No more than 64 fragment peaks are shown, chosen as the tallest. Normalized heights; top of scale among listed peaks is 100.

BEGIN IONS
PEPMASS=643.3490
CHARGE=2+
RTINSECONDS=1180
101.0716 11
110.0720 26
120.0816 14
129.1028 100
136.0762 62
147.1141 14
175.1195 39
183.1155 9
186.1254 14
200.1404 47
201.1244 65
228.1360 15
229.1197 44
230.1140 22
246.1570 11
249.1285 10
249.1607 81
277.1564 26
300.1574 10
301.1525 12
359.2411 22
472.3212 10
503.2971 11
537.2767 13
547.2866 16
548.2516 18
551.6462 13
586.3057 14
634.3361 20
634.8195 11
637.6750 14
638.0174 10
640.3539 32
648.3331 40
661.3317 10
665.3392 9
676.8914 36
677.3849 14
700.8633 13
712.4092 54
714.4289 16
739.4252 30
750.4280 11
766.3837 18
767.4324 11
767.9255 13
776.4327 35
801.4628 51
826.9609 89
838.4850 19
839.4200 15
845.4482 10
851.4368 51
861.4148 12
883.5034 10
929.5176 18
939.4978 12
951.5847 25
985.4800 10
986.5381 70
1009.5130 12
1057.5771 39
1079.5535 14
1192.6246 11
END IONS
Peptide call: DLAGQSNQILAR - 99%
Modified residues: none | Precursor mass error: +3.8 ppm | Backbone bonds with an ion: 9 of 11 | Source protein: Adenosylcobinamide kinase (DEACI_2454, A0A8S0Y384) | Residues: 163-174 | Observed mass: 1284.683 Da
Fragment ions: y9+ 986.5381; a2+ 201.1244; y7+ 801.4628; b2+ 229.1197; y10+ 1057.5771; y1+ 175.1195; y3+ 359.2411; precursor-H2O++ 634.3361; y8+ 929.5176; y6+ 714.4289; immonium Q 101.0716; y2+ 246.1570; y4+ 472.3212; b3+ 300.1574

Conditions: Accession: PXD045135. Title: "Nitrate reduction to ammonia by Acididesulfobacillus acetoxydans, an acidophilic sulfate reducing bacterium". The origin of the sample is Acididesulfobacillus acetoxydans. Cleaved with trypsin. The mass spectrometer used was Orbitrap Exploris 480, with HCD as the fragmentation method.